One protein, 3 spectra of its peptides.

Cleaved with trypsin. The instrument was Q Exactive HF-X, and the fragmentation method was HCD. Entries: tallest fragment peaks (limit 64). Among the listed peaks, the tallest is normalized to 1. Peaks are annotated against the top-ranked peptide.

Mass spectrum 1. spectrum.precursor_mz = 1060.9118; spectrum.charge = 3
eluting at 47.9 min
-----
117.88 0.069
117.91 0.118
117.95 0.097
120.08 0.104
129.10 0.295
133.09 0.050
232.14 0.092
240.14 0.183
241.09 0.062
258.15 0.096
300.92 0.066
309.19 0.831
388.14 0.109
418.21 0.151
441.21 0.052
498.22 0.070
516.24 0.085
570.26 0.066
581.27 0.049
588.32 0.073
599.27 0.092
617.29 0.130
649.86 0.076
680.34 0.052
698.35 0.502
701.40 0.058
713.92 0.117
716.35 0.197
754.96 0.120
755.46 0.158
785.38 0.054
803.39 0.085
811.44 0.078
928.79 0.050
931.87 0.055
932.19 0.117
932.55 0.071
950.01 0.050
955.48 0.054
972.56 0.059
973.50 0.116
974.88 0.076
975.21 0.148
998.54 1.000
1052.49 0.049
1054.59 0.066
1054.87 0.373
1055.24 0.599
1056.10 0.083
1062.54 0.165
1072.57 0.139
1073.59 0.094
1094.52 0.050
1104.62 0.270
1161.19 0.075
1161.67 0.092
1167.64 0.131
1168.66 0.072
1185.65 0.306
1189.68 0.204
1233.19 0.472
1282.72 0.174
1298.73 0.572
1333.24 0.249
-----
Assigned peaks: 232.14 -> y2 +GR; 418.21 -> y4 +GE; 588.32 -> y6 +AV; 701.40 -> y7 +I; 972.56 -> y10 +GTI; 1298.73 -> y13 +PQT; 649.86 -> y13²⁺; 713.92 -> y14²⁺ +K; 950.01 -> y19²⁺; 998.54 -> y20²⁺ +P; 1104.62 -> y22²⁺ +VL; 1189.68 -> y24²⁺ +GI; 1233.19 -> y25²⁺ +S; 1282.72 -> y26²⁺ +V; 1333.24 -> y27²⁺ +T; 931.87 -> y28³⁺ +K; 974.88 -> y29³⁺ +E; 388.14 -> b3 +EEE; 516.24 -> b4 +K; 617.29 -> b5 +T; 716.35 -> b6 +V; 803.39 -> b7 +S; 973.50 -> b9 +GI; 1072.57 -> b10 +V; 1185.65 -> b11 +L; 241.09 -> b2-H2O; 498.22 -> b4-H2O; 599.27 -> b5-H2O; 698.35 -> b6-H2O; 785.38 -> b7-H2O; 955.48 -> b9-H2O; 1167.64 -> b11-H2O; 1055.24 -> parent-NH3³⁺; 240.14 -> internal EK-H2O; 258.15 -> internal EK; 441.21 -> internal PGSAQ; 570.26 -> internal PGSAQE; 932.19 -> y28³⁺ 13C
Ranking:
1) EEEKTVSGIVLPGSAQEKPQTGTIIAVGEGR (0.99)

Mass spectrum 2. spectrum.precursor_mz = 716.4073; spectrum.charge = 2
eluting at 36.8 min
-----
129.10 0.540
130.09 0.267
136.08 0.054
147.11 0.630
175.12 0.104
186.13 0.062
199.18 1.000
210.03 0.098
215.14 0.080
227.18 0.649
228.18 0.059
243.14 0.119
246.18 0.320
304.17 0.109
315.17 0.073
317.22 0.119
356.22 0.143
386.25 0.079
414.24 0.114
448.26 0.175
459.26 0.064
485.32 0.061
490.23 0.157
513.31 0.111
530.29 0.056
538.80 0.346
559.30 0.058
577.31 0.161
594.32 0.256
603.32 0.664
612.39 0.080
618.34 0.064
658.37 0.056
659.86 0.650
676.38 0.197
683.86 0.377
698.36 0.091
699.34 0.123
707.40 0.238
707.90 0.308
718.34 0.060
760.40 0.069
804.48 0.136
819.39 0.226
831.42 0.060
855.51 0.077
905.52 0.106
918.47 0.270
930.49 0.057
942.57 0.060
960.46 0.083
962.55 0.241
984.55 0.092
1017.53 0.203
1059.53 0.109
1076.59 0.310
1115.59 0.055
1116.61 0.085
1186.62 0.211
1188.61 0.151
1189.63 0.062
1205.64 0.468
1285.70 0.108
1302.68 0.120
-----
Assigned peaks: 147.11 -> y1 +K; 246.18 -> y2 +V; 317.22 -> y3 +A; 448.26 -> y4 +M; 577.31 -> y5 +E; 676.38 -> y6 +V; 804.48 -> y7 +K; 905.52 -> y8 +T; 962.55 -> y9 +G; 1076.59 -> y10 +N; 538.80 -> y10²⁺; 1205.64 -> y11 +E; 603.32 -> y11²⁺; 659.86 -> y12²⁺ +L; 227.18 -> b2 +IL; 356.22 -> b3 +E; 855.51 -> b8; 984.55 -> b9 +E; 1115.59 -> b10 +M; 1186.62 -> b11 +A; 1285.70 -> b12 +V; 129.10 -> y1-H2O; 130.09 -> y1-NH3; 559.30 -> y5-H2O; 658.37 -> y6-H2O; 530.29 -> y10-NH3²⁺; 1188.61 -> y11-NH3; 594.32 -> y11-H2O²⁺; 199.18 -> a2; 707.40 -> parent-H2O²⁺; 707.90 -> parent-NH3²⁺; 215.14 -> internal LE-CO; 243.14 -> internal LE
Ranking:
1) ILENGTKVEMAVK (0.99)

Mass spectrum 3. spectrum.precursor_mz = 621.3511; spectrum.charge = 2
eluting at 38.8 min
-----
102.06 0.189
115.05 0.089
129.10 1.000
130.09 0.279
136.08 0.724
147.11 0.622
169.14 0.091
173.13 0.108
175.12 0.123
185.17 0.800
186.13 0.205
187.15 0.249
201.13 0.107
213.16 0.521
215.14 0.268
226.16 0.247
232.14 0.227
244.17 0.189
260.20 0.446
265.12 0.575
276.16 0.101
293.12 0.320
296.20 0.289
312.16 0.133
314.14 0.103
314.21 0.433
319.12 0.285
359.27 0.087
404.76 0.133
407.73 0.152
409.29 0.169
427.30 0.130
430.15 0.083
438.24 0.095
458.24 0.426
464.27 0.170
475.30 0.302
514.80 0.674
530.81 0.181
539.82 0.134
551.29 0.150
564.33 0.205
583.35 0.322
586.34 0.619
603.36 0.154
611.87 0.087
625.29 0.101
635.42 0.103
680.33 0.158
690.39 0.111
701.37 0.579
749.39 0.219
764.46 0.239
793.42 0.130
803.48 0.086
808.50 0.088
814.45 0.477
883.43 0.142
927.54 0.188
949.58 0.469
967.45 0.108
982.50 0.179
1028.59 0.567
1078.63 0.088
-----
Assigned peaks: 147.11 -> y1 +K; 260.20 -> y2 +L; 359.27 -> y3 +V; 635.42 -> y5 +YL; 764.46 -> y6 +E; 949.58 -> y8 +GK; 475.30 -> y8²⁺; 1078.63 -> y9 +E; 539.82 -> y9²⁺; 293.12 -> b2 +YE; 883.43 -> b7; 982.50 -> b8 +V; 129.10 -> y1-H2O; 130.09 -> y1-NH3; 530.81 -> y9-H2O²⁺; 265.12 -> a2; 102.06 -> immonium E; 136.08 -> immonium Y
Ranking:
1) YEGKEYLVLK (0.99)
Likely interfering peptide: IVTLLDKPEGR/2 at m/z 620.87, with 175.12 -> y1; 213.16 -> b2; 232.14 -> y2; 314.21 -> b3; 427.30 -> b4; 458.24 -> y4; 586.34 -> y5; 701.37 -> y6; 814.45 -> y7; 927.54 -> y8; 1028.59 -> y9

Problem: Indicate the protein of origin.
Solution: Co-chaperonin GroES (groES, A0A2R7ZWK1, Carnobacterium divergens).

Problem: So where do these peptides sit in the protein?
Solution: EEEKTVSGIVLPGSAQEKPQTGTIIAVGEGR (16-46), ILENGTKVEMAVK (47-59), YEGKEYLVLK (76-85).

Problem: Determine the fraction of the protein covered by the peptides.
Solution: Coverage 57% (54/94 residues).